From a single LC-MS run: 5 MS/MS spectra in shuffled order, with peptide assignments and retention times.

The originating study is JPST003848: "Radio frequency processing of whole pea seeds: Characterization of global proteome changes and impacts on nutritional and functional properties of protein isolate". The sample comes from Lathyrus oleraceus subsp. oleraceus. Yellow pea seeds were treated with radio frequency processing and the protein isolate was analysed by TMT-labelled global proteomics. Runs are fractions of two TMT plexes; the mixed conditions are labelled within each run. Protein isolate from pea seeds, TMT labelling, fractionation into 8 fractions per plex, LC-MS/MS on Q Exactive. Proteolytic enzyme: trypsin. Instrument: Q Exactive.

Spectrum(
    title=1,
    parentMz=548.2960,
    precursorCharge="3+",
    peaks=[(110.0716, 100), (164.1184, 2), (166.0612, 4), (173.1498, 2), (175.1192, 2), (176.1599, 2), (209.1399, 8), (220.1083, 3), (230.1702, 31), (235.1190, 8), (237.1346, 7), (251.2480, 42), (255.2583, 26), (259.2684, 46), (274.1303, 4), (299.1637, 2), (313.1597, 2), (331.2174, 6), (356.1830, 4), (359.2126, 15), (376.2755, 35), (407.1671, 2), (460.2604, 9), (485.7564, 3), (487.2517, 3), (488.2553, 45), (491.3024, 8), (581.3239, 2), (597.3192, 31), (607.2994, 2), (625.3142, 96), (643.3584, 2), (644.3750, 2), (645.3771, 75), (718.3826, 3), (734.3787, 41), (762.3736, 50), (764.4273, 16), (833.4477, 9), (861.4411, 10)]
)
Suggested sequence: [+229.1629]-EEHHVHPGDK[+229.1629], near certain, 99%
Peak annotations: y1 +K[+229.1629] = 376.2755, y2 +D = 491.3024, y4 +PG = 645.3771, b1 +[+229.1629]-E = 359.2126, b2 +E = 488.2553, b3 +H = 625.3142, b3++ = 313.1597, b4 +H = 762.3736, b5 +V = 861.4411, y5-H2O = 764.4273, b3-H2O = 607.2994, a1 = 331.2174, a2 = 460.2604, a3 = 597.3192, a4 = 734.3787, a5 = 833.4477, int HV-CO = 209.1399, int HP = 235.1190, int HV = 237.1346, int HPGD = 407.1671, imm. H = 110.0716, cleaved tag = 230.1702
Eluted at 4.3 min

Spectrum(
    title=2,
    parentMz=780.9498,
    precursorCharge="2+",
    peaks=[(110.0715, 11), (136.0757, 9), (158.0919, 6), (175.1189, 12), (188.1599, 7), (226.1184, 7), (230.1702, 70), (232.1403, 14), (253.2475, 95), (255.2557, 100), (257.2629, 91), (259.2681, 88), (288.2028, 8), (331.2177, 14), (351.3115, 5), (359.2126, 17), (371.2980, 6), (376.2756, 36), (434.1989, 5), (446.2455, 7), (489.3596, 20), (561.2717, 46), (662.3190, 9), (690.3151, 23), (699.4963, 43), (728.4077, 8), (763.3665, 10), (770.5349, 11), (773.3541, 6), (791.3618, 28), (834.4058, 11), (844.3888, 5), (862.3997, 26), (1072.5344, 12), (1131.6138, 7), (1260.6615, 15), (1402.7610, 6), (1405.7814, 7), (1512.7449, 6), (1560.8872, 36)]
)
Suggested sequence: [+229.1629]-ESDETAPLLK[+229.1629], near certain, 99%
Peak annotations: y1 +K[+229.1629] = 376.2756, y2 +L = 489.3596, y4 +PL = 699.4963, y5 +A = 770.5349, b1 +[+229.1629]-E = 359.2126, b2 +S = 446.2455, b3 +D = 561.2717, b4 +E = 690.3151, b5 +T = 791.3618, b6 +A = 862.3997, b8 +PL = 1072.5344, b5-H2O = 773.3541, b6-H2O = 844.3888, a1 = 331.2177, a4 = 662.3190, a5 = 763.3665, a6 = 834.4058, p = 1560.8872, cleaved tag = 230.1702
Eluted at 48.1 min

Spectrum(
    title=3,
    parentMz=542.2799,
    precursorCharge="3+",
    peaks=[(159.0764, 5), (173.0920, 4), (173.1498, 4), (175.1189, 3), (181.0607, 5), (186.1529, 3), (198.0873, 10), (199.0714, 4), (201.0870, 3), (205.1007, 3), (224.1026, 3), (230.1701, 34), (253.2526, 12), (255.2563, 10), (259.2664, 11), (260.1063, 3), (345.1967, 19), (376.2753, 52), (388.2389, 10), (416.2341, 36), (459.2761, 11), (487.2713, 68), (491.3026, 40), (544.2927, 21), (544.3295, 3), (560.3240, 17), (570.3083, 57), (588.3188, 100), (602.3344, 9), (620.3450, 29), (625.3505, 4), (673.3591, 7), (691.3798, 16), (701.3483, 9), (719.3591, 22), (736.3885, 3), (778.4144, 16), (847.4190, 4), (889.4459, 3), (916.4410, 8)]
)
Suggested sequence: [+229.1629]-DAATMQSAEDK[+229.1629], near certain, 99%
Peak annotations: y1 +K[+229.1629] = 376.2753, y2 +D = 491.3026, y3 +E = 620.3450, y4 +A = 691.3798, y5 +S = 778.4144, b1 +[+229.1629]-D = 345.1967, b2 +A = 416.2341, b3 +A = 487.2713, b4 +T = 588.3188, b5 +M = 719.3591, b6 +Q = 847.4190, y3-H2O = 602.3344, y6-NH3 = 889.4459, b4-H2O = 570.3083, b5-H2O = 701.3483, b7-H2O = 916.4410, a2 = 388.2389, a3 = 459.2761, a4 = 560.3240, int SA = 159.0764, int AT = 173.0920, int AE = 201.0870, int MQ = 260.1063, cleaved tag = 230.1701
Eluted at 34.0 min

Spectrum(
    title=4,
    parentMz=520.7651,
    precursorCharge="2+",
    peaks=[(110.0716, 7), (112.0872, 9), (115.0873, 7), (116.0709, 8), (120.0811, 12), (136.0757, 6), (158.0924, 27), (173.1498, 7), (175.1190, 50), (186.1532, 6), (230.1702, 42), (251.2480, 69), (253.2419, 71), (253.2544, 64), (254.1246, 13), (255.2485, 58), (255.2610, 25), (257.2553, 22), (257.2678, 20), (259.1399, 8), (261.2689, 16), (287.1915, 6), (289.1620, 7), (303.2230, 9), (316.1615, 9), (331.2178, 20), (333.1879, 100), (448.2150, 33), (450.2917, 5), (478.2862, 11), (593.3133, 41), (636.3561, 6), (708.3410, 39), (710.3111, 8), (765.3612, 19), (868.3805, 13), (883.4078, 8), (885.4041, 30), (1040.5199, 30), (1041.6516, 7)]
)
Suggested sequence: [+229.1629]-TFDDGTR, near certain, 99%
Peak annotations: y1 +R = 175.1190, y3 +GT = 333.1879, y4 +D = 448.2150, y6 +FD = 710.3111, b1 +[+229.1629]-T = 331.2178, b2 +F = 478.2862, b3 +D = 593.3133, b4 +D = 708.3410, b5 +G = 765.3612, y1-NH3 = 158.0924, y2-NH3 = 259.1399, y3-NH3 = 316.1615, a1 = 303.2230, a2 = 450.2917, p = 1040.5199, imm. R-NH3 = 112.0872, imm. F = 120.0811, cleaved tag = 230.1702
Eluted at 23.4 min

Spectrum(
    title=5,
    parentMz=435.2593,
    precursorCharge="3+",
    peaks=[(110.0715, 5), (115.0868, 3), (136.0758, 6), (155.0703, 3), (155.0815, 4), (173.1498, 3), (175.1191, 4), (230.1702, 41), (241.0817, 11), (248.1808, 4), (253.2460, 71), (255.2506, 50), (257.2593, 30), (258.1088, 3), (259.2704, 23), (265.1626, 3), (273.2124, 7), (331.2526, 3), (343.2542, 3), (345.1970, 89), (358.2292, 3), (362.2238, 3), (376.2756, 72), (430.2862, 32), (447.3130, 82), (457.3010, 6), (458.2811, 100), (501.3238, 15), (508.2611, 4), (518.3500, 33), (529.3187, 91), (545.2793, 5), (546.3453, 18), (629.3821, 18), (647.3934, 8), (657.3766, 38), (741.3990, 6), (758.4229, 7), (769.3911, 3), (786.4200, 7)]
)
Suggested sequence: [+229.1629]-DIAQEAAK[+229.1629], near certain, 99%
Peak annotations: y1 +K[+229.1629] = 376.2756, y2 +A = 447.3130, y3 +A = 518.3500, y4 +E = 647.3934, b1 +[+229.1629]-D = 345.1970, b2 +I = 458.2811, b3 +A = 529.3187, b4 +Q = 657.3766, b5 +E = 786.4200, y4-H2O = 629.3821, y5-NH3 = 758.4229, b5-NH3 = 769.3911, a2 = 430.2862, a3 = 501.3238, int QE = 258.1088, cleaved tag = 230.1702
Eluted at 35.8 min